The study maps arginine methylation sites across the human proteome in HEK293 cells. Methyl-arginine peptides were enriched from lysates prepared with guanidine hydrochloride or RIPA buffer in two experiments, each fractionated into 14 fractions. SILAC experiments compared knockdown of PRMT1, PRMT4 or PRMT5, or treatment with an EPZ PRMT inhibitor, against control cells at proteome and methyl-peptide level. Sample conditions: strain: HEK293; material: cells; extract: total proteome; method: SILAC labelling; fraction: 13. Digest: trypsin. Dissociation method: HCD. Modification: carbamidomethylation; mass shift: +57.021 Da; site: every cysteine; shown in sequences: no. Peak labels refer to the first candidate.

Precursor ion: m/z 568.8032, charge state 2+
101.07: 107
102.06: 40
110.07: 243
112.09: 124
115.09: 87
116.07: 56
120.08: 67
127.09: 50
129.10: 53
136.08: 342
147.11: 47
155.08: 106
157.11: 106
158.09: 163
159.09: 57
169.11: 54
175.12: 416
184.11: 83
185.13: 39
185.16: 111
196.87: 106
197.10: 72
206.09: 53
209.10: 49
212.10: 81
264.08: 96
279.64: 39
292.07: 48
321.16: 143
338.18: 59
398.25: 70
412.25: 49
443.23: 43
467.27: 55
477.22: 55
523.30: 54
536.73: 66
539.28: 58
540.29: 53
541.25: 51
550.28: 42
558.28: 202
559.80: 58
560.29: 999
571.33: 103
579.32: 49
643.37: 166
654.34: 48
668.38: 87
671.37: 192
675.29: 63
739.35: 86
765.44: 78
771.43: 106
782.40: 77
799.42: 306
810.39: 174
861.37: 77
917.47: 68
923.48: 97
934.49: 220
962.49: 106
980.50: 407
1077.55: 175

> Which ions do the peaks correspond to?
175.12 = y1; 338.18 = y2; 579.32 = y4; 739.35 = y5; 810.39 = y6; 923.48 = y7; 980.50 = y8; 398.25 = b4; 558.28 = b5; 279.64 = b5^2+; 671.37 = b6; 799.42 = b7; 962.49 = b8; 157.11 = y1-H2O; 158.09 = y1-NH3; 321.16 = y2-NH3; 197.10 = b2-NH3; 541.25 = b5-NH3; 654.34 = b6-NH3; 782.40 = b7-NH3; 643.37 = a6; 771.43 = a7; 934.49 = a8; 559.80 = p-H2O^2+; 560.29 = p-NH3^2+; 185.13 = int IA; 101.07 = immonium Q; 112.09 = immonium R-NH3; 136.08 = immonium Y

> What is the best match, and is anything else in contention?
RGIACLQYR [high]

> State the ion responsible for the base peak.
What appears at m/z 560.29 is p-NH3^2+, namely the whole peptide after loss of ammonia.

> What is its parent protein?
F-box/WD repeat-containing protein 1A (BTRC, Q9Y297), residues 467 to 475 (shared; other genes: 1).